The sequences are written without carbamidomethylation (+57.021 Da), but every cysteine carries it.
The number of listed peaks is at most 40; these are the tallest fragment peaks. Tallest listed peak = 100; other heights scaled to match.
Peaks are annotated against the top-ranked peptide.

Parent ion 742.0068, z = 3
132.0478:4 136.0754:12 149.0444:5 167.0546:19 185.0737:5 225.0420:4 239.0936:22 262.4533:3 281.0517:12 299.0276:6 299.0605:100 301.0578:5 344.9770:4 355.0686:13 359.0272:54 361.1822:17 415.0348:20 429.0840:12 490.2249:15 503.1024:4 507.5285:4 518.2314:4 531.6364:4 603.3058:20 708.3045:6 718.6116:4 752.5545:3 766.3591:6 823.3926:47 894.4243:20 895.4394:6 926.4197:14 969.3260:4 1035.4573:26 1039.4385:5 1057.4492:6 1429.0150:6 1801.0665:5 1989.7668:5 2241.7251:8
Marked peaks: 361.18 -> y3, 490.22 -> y4, 603.31 -> y5, 766.36 -> y6, 823.39 -> y7, 894.42 -> y8, 926.42 -> b10, 1057.45 -> b11, 1039.44 -> b11-H2O, 136.08 -> imm Y
Top candidate: GAGQGPITEDMLCAGYLEGER (90%)
Error: +2.2 ppm
Intensity explained: 30%
Protein match: Brain-specific serine protease 4 (PRSS22, Q9GZN4)
Location: 215-235
Protein's organism: Homo sapiens
Neutral mass: 2222.999 Da
Residues the ladder does not order: G1-D10, L12-C13, G19-R21

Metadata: The sample was sourced from Homo sapiens. The sample was digested using trypsin. Ion dissociation was performed by HCD.